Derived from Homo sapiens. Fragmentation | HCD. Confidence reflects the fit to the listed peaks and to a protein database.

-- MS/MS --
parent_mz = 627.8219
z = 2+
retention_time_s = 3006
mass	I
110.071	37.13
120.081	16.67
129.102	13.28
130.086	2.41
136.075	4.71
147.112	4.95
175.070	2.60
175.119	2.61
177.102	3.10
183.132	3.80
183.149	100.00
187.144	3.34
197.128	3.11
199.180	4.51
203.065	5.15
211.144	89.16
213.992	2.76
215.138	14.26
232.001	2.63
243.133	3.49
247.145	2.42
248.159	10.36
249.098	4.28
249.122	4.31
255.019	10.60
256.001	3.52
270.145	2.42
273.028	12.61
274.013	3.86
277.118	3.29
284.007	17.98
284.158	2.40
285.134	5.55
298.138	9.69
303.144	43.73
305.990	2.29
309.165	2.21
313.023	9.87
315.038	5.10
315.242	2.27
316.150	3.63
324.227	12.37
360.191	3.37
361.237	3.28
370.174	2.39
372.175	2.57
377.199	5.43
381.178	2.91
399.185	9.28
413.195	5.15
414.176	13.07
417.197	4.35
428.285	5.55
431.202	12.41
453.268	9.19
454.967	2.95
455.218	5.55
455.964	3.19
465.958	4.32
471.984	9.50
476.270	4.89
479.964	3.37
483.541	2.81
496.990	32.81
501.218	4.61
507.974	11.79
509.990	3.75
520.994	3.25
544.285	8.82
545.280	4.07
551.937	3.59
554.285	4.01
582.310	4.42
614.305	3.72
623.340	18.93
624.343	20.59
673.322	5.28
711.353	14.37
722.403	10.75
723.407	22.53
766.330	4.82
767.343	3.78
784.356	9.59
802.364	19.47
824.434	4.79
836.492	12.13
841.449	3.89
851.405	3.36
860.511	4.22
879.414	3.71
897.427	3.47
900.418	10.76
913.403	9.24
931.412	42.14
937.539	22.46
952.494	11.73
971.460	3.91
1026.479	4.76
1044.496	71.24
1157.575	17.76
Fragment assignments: y2 303.144, y3 431.202, y4 544.285, y5 673.322, y6 802.364, y7 931.412, y8 1044.496, y9 1157.575, b2 211.144, b3 324.227, b4 453.268, b5 582.310, b6 711.353, b7 824.434, b8 952.494, b9^2+ 545.280, y2-H2O 285.134, y3-H2O 413.195, y3-NH3 414.176, y6-H2O 784.356, y7-H2O 913.403, y8-H2O 1026.479, a2 183.149, int(LE-CO) 215.138, int(LE) 243.133, int(LEE) 372.175, int(LEEE) 501.218, imm H 110.071, imm F 120.081
Sequence: PLLEEEIQHF, probability 0.99
Mods: none; Formula: C58H87N13O18; Theoretical neutral mass: 1253.6292 Da; Precursor error: +0.0 ppm; Matched intensity: 57%; Cleavages seen: 9 of 9; Observed mass: 1253.629 Da; Order not shown by the fragments: none